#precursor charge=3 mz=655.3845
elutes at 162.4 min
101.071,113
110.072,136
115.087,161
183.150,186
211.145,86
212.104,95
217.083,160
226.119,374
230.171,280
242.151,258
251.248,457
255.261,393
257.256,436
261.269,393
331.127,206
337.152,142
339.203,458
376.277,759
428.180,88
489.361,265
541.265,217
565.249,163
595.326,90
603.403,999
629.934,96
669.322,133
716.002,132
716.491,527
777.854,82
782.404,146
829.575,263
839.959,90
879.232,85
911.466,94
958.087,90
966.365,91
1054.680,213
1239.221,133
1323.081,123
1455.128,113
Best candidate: TDNPIQLQPQLINLK(+229.16) (prob. 99%)
PTMs: a TMT 6/10/11-plex tag on K15
Chemical formula: C85[13C]4H151N22[15N]O26
Theoretical neutral mass: 1963.1305 Da
Mass error: +0.6 ppm
Intensity explained: 62%
Backbone bonds with an ion: 12 of 14
Protein match: Integrin beta (MGAL_10B081460, A0A8B6DS00)
Protein's organism: Mytilus galloprovincialis
Neutral mass: 1963.132 Da
Stretches of unproven order: T1-D2, P9-Q10
Peak assignments: 376.28 y_1 | 489.36 y_2 | 603.40 y_3 | 716.49 y_4 | 829.58 y_5 | 1054.68 y_7 | 217.08 b_2 | 331.13 b_3 | 428.18 b_4 | 541.27 b_5 | 669.32 b_6 | 782.40 b_7 | 183.15 int PI-CO | 211.15 int PI | 212.10 int NP | 226.12 int QP | 242.15 int IQ | 339.20 int PIQ | 101.07 immonium Q | 230.17 tag ion

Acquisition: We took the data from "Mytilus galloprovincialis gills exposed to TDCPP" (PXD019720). Sample from Mytilus galloprovincialis. Sample conditions: run type: fraction series; material: gills; mixed conditions: control, solvent control (acetone) and TDCPP 10 µg/L at 7 and 28 days; extract: high pH reversed-phase peptide fraction; fraction: fraction 5. Enzyme used for proteolysis: trypsin. Acquisition instrument: LTQ Orbitrap Elite.